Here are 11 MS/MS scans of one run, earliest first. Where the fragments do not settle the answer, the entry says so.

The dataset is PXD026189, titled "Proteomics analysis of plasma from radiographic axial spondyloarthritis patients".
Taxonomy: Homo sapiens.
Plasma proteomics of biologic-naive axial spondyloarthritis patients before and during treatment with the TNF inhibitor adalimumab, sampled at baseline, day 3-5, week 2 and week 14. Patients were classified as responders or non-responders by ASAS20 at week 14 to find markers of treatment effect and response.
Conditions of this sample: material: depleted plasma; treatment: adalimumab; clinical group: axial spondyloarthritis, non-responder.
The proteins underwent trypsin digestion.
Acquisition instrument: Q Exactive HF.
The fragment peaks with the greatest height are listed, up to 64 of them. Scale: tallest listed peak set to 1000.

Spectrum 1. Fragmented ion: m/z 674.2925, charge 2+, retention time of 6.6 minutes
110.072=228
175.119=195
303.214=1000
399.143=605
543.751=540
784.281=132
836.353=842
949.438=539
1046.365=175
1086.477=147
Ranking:
#1 TC[+57.0215]HIQ[+0.9840]EC[+57.0215]DKR (fairly high)
Mods: carbamidomethylation on C2, deamidation on Q5 and carbamidomethylation on C7 | Chemical formula: C52H86N18O20S2 | Mass error: -0.2 ppm | Protein's organism: Homo sapiens
Explained peaks: 303.214: y(2); 836.353: y(6); 399.143: b(3); 543.751: y(8)++; 949.438: y(7); 110.072: immonium H; 175.119: y(1)

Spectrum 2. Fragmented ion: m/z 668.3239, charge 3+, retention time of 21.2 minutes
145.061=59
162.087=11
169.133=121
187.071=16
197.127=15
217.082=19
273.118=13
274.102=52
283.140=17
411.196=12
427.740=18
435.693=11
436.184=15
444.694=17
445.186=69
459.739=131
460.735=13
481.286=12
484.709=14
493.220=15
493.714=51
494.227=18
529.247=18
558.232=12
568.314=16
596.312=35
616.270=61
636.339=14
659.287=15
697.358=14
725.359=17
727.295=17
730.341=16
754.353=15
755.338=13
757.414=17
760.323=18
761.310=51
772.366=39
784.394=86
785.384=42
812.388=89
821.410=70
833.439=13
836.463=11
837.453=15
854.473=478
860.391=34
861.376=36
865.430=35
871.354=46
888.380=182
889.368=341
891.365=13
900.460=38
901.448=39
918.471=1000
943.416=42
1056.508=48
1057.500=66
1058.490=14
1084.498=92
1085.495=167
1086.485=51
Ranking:
#1 SGQSEDRQPVPGQQM[+15.9949]TLK picked at isotope +1 (medium)
#2 SGQ[+0.9840]SEDRQPVPGQQM[+15.9949]TLK (very low)
Protein's organism: Homo sapiens
Explained peaks for the leading candidate: 918.471: y(8); 854.473: y(8)-CH4SO; 888.380: b(8); 1085.495: b(10) M+1; 459.739: y(8)++; 169.133: internal PV-CO; 1084.498: b(10); 821.410: y(7); 145.061: b(2); 1056.508: a(10); 871.354: b(8)-NH3; 901.448: y(8)-NH3; 900.460: y(8)-H2O; 865.430: y(15)++; 860.391: a(8); 217.082: internal SE; 760.323: b(7); 427.740: y(8)-CH4SO++; 444.694: b(8)++; 757.414: y(7)-CH4SO; 283.140: internal PGQ; 493.220: b(9)++; 436.184: b(8)-NH3++; 197.127: internal PV; 484.709: b(9)-NH3++; 636.339: y(5); 273.118: b(3); 411.196: internal PGQQ; 481.286: internal RQPV; 558.232: internal PGQQM[+15.9949]

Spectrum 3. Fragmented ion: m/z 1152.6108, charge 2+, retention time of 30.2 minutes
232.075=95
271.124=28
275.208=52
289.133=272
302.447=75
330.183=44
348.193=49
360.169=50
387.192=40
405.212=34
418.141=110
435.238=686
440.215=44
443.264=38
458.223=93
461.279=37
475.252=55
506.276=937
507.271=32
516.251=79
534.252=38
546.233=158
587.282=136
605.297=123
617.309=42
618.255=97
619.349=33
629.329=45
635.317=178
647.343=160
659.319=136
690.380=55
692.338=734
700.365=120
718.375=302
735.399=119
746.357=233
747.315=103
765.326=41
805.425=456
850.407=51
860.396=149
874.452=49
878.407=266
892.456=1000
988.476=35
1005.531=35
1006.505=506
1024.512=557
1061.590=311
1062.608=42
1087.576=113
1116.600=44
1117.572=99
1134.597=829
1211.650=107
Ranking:
#1 LKDM[+15.9949]TC[+57.0215]LKPSIESPLRQNR picked at isotope +2 (very low)
Explained peaks: 1006.505: b(8); 878.407: b(7); 860.396: b(7)-H2O; 587.282: b(5)-H2O; 605.297: b(5); 747.315: b(6)-H2O; 765.326: b(6); 988.476: b(8)-H2O

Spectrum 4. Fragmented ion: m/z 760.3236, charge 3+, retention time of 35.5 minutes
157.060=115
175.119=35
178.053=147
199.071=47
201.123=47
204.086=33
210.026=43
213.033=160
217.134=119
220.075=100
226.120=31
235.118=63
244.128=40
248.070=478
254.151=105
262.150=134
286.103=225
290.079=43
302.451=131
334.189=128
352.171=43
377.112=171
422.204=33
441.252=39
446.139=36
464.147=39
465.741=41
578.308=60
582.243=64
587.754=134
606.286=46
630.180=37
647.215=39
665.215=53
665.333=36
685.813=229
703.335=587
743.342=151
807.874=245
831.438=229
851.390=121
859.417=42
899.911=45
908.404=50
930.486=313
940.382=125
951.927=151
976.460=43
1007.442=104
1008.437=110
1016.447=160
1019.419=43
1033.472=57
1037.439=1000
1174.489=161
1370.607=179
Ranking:
#1 SC[+57.0215]ESNSPFPVHPGTAEC[+57.0215]C[+71.0371]TK (medium)
Explained peaks: 1037.439: y(9); 248.070: b(2); 807.874: y(14)++; 685.813: y(12)++; 1370.607: y(12); 377.112: b(3); 1174.489: y(10); 1016.447: y(18)++; 951.927: y(17)++; 587.754: y(10)++; 334.189: internal PVH; 940.382: y(8); 851.390: y(15)++; 1007.442: y(18)-H2O++; 220.075: a(2); 582.243: y(4); 235.118: internal HP; 578.308: internal PFPVH; 665.215: b(6); 908.404: y(16)++; 290.079: internal C[+57.0215]E; 1019.419: y(9)-H2O; 441.252: internal PFPV; 464.147: b(4); 647.215: b(6)-H2O; 446.139: b(4)-H2O; 422.204: y(3)

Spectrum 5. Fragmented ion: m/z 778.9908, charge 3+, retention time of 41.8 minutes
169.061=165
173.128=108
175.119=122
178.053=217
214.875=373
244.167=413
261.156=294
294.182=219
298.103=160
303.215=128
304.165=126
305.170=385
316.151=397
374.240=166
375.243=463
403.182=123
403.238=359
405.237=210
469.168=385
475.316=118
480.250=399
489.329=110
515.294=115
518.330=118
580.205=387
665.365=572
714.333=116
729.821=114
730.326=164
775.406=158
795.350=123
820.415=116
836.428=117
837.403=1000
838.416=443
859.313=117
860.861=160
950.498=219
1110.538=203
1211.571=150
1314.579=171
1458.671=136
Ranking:
#1 QGENGQMMSC[+57.0215]TC[+57.0215]LGN[+0.9840]GKGEFK picked at isotope +1 (medium)
#2 Q[+0.9840]GENGQMMSC[+57.0215]TC[+57.0215]LGN[+0.9840]GKGEFK (very low)
Explained peaks for the leading candidate: 837.403: y(8); 665.365: y(6); 480.250: y(4); 469.168: b(5)-NH3; 294.182: y(2); 950.498: y(9); 1110.538: y(10); 169.061: b(2)-NH3; 730.326: y(13)++ M+1; 298.103: b(3)-NH3; 860.861: y(15)++; 1211.571: y(11); 795.350: y(14)++; 859.313: b(8)-NH3; 729.821: y(13)++

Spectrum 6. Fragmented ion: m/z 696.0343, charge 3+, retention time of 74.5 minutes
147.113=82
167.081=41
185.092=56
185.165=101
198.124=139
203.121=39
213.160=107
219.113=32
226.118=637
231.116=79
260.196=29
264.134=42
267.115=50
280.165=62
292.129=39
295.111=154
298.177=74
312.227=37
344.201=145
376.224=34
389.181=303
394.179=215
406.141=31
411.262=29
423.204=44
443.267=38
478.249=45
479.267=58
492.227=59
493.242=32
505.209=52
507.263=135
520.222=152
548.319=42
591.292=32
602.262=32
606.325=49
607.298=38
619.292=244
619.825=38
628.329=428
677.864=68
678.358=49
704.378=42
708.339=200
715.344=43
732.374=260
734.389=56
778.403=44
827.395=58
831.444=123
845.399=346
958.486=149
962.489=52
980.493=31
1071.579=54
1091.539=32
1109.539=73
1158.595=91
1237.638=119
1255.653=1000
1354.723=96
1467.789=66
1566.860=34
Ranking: unassigned

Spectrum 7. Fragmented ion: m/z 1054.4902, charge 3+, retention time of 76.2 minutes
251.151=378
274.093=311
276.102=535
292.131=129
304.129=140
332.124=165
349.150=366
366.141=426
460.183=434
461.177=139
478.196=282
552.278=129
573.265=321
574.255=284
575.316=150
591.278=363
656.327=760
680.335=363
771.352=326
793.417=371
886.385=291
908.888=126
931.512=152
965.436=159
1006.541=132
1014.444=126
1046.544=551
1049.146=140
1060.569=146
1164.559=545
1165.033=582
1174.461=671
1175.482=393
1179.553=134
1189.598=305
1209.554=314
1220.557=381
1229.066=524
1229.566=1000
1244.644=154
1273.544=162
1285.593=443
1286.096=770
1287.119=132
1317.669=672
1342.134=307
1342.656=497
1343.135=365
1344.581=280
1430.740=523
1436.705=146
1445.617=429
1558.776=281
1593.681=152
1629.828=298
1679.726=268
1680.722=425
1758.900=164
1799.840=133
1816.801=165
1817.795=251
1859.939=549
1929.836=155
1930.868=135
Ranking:
#1 Q[+0.9840]GYQLIEGNQ[+0.9840]VLHSFTAVC[+57.0215]QDDGTWHR (low)
#2 Q[+0.9840]GYQLIEGN[+0.9840]QVLHSFTAVC[+57.0215]QDDGTWHR (very low)
#3 QGYQ[+0.9840]LIEGNQVLHSFTAVC[+57.0215]QDDGTWHR picked at isotope +1 (very low)
#4 QGYQ[+0.9840]LIEGNQ[+0.9840]VLHSFTAVC[+57.0215]QDDGTWHR (very low)
Protein's organism: Homo sapiens
Explained peaks for the leading candidate: 1229.566: y(21)++; 1286.096: y(22)++; 656.327: y(5); 1174.461: y(9); 1165.033: y(20)++; 1342.656: y(23)++; 460.183: b(4)-H2O; 1445.617: y(12); 1680.722: y(14) M+1; 1220.557: y(21)-H2O++; 251.151: internal LH; 349.150: internal GYQ; 591.278: b(5); 771.352: y(6); 573.265: b(5)-H2O; 886.385: y(7); 574.255: b(5)-NH3; 478.196: b(4); 1344.581: y(11); 1679.726: y(14); 1817.795: y(15) M+1; 332.124: b(3)-H2O; 1816.801: y(15); 1273.544: y(10); 965.436: y(16)++; 1929.836: y(16); 1799.840: b(16)-H2O; 292.131: internal YQ; 1014.444: y(8); 908.888: y(15)++

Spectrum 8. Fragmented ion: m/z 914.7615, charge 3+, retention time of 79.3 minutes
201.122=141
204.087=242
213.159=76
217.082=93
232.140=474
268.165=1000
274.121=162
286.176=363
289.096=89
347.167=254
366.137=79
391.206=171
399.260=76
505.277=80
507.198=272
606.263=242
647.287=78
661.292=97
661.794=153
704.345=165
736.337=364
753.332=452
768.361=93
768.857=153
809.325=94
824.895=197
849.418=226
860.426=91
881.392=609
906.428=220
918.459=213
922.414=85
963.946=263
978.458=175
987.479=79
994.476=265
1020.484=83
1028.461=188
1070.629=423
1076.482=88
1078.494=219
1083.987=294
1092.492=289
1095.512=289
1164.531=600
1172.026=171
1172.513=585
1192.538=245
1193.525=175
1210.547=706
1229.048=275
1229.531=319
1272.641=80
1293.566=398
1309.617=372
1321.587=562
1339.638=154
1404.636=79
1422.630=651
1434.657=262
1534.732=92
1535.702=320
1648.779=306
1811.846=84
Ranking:
#1 VSVLC[+57.0215]QEN[+0.9840]YLIQ[+0.9840]EGEEITC[+57.0215]KDGR (high)
Mods: carbamidomethylation on C5, deamidation on N8, deamidation on Q12 and carbamidomethylation on C19 | Chemical formula: C114H184N30O44S2 | Mass error: +3.7 ppm | Protein's organism: Homo sapiens
Explained peaks: 268.165: b(3)-H2O; 1422.630: y(12); 1164.531: y(10); 1172.513: y(19)++; 232.140: y(2); 1293.566: y(11); 736.337: y(6); 286.176: b(3); 1535.702: y(13); 1648.779: y(14); 1083.987: y(18)-NH3++; 1092.492: y(18)++; 1229.048: y(20)++; 963.946: y(16)++; 347.167: y(3); 849.418: y(7); 906.428: y(15)++; 824.895: y(14)++; 1028.461: y(17)++; 978.458: y(8); 274.121: internal LC[+57.0215]; 768.857: y(13)++ M+1; 768.361: y(13)++; 289.096: internal C[+57.0215]Q; 1076.482: b(9)-H2O; 1811.846: y(15); 647.287: y(11)++; 213.159: internal VL; 399.260: b(4)

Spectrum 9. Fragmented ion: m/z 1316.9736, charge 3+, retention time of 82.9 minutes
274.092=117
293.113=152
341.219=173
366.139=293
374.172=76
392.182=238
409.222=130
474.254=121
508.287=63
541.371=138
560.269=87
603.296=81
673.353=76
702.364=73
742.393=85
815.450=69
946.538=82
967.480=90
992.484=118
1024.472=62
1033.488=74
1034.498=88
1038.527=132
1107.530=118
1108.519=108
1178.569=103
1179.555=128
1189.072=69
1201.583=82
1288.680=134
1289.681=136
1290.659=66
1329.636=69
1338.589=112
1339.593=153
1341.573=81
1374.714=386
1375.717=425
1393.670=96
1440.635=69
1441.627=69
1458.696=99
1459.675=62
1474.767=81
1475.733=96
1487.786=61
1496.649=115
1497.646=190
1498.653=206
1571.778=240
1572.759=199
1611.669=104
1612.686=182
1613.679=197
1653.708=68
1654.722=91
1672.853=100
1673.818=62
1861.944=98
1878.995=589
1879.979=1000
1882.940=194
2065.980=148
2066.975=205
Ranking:
#1 GGASEHITTLAYQELPTADLM[+15.9949]QEWGDAVQ[+0.9840]YNPAIIK picked at isotope +1 (low)
#2 GGASEHITTLAYQ[+0.9840]ELPTADLM[+15.9949]QEWGDAVQYNPAIIK picked at isotope +1 (very low)
Protein's organism: Homo sapiens
Explained peaks for the leading candidate: 1571.778: b(15); 541.371: y(5); 1289.681: y(12); 1038.527: b(11); 474.254: y(8)++; 1108.519: b(21)++; 1458.696: b(14); 1475.733: y(13); 967.480: b(10); 1201.583: b(12); 1189.072: y(21)++; 1329.636: b(13)

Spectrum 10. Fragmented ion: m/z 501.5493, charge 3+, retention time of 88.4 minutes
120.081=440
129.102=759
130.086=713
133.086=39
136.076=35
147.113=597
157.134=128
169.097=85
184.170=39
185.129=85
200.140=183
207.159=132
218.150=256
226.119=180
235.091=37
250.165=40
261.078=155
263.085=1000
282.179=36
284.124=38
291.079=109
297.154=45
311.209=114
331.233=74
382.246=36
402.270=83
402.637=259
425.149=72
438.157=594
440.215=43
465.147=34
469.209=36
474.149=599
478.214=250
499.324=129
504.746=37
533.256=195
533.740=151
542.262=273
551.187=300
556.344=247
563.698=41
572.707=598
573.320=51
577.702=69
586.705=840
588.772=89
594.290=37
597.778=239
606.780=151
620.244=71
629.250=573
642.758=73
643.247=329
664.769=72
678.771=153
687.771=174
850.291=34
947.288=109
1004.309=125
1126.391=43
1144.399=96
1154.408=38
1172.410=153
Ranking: no confident match

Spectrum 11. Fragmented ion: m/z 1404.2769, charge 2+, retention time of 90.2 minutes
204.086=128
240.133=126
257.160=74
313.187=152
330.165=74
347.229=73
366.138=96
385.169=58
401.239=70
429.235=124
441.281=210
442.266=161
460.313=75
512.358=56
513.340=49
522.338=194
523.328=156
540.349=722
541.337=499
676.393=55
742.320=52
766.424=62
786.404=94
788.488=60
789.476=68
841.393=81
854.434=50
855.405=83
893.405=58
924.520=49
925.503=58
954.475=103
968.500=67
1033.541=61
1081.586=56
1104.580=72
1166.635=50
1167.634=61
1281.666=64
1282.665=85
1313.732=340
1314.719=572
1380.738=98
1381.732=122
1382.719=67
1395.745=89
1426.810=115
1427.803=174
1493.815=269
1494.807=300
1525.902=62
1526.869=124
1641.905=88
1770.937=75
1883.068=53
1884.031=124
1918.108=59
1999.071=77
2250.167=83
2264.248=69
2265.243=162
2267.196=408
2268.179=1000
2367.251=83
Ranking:
#1 LAQKVPTADLEDVLPLAEDITN[+0.9840]ILSK (fairly high)
Mods: deamidation on N22 | Chemical formula: C125H211N29O43 | Mass error: +6.3 ppm | Protein's organism: Homo sapiens
Explained peaks: 2268.179: y(21); 540.349: b(5); 1314.719: y(12); 1494.807: b(14) M+1; 1493.815: b(14); 441.281: b(4); 522.338: b(5)-H2O; 1427.803: y(13); 523.328: b(5)-NH3; 313.187: b(3); 429.235: internal N[+0.9840]ILS; 1884.031: y(17); 1526.869: y(14); 1381.732: b(13) M+1; 1380.738: b(13); 1395.745: precursor-NH3++; 1641.905: y(15); 1282.665: b(12) M+1; 2367.251: y(22); 2250.167: y(21)-H2O; 1999.071: y(18); 460.313: y(4); 1770.937: y(16); 257.160: internal QK; 330.165: internal DIT; 347.229: y(3); 1104.580: y(10); 789.476: y(7); 1281.666: b(12); 1033.541: y(9); 1167.634: b(11) M+1; 385.169: internal PTAD; 512.358: a(5); 676.393: y(6); 1166.635: b(11); 924.520: b(9)